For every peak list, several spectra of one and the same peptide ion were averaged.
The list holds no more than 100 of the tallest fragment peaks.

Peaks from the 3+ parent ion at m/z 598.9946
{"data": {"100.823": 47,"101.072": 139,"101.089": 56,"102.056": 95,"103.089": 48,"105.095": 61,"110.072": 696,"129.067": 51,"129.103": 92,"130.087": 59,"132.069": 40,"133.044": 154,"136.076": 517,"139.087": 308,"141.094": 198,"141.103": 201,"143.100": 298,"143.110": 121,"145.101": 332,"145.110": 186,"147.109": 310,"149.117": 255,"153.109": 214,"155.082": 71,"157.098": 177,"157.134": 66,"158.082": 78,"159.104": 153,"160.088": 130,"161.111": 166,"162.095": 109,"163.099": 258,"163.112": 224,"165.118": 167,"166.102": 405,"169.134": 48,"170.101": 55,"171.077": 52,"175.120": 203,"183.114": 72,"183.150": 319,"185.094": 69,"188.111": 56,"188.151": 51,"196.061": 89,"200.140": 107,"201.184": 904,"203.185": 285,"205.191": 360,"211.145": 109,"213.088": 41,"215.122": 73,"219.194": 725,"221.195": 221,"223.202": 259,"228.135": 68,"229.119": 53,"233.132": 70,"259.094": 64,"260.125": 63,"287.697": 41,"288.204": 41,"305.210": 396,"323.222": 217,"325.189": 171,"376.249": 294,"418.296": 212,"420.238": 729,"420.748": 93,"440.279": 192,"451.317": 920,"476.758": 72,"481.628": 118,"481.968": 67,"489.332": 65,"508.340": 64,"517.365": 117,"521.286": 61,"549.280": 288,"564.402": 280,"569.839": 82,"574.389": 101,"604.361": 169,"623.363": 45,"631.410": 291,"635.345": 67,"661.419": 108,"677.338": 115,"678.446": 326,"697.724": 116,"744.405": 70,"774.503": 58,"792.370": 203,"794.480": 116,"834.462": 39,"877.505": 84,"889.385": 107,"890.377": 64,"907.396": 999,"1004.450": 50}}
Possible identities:
  (+304.21)-DEQDDPLNLK(+304.21), probability 0.99
Modified residues: an iTRAQ 8-plex tag on the N-terminus and an iTRAQ 8-plex tag on K10 | Theoretical neutral mass: 1793.9621 Da | Share of listed intensity explained: 28% | Species: Escherichia coli | Residues the ladder does not order: none
Assigned peaks: imm Q = 101.072, imm E = 102.056, cleaved tag = 305.210, PLN internal = 325.189, b1 = 420.238, y1 = 451.317, a2 = 521.286, b2 = 549.280, y2 = 564.402, y3-NH3 = 661.419, b3 = 677.338, y3 = 678.446, y4-NH3 = 774.503, b4 = 792.370, b5-H2O = 889.385, b5-NH3 = 890.377, b5 = 907.396, b6 = 1004.450

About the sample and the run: Taxon: Escherichia coli. The fragmentation method was HCD.